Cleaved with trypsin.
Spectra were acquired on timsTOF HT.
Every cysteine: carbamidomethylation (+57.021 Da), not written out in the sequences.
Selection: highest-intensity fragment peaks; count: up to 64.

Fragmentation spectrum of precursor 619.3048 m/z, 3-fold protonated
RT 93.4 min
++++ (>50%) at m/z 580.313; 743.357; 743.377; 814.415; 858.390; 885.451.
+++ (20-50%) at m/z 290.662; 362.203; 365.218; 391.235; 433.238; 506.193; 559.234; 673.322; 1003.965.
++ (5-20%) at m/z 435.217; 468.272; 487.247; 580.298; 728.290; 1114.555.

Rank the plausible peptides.
LSDQDLADIAAYFASQK
Confidence: 99%

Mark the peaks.
y5(2+) 290.662, y3 362.203, y4 433.238, b5 559.234, y5 580.313, b7 743.357, y6 743.377, y7 814.415, b8 858.390, y8 885.451